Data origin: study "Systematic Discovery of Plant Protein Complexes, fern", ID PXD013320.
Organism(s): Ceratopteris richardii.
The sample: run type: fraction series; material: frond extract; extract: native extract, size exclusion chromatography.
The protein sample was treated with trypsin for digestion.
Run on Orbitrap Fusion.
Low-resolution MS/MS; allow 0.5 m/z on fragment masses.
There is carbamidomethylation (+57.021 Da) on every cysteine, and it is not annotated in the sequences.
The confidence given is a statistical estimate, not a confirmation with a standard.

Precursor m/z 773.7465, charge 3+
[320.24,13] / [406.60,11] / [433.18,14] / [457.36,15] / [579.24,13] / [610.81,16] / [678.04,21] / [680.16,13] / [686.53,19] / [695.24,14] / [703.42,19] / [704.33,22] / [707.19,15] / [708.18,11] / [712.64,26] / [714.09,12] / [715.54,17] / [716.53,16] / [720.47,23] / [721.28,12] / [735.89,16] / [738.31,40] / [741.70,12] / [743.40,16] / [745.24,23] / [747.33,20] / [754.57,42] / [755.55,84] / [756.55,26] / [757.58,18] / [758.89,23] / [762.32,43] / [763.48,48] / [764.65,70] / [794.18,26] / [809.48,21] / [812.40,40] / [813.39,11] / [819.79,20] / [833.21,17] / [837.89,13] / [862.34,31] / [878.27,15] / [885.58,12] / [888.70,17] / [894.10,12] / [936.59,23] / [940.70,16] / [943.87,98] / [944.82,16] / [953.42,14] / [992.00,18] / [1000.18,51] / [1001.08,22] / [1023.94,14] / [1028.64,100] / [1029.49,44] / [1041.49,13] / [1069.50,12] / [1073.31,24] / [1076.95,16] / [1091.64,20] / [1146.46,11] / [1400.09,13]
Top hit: DGFLTFIPVSSELTPQDAIIR (prob. 90%)
Mods: none | Chemical formula: C106H167N25O33 | Calculated monoisotopic mass: 2318.2158 Da | Intensity explained: 22% | Bonds covered: 7 of 20 | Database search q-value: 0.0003 | Observed mass: 2318.218 Da | Residues the ladder does not order: D1-F3, T5-I7, P8-L13, Q16-I20
Fragment matches: b3 (320.24), b4 (433.18), y8++ (457.36), b13++ (704.33), y6 (715.54), b14++ (754.57), y14++ (763.48), y7 (812.40), y7 iso1 (813.39), y17++ (943.87), b20++ (1073.31)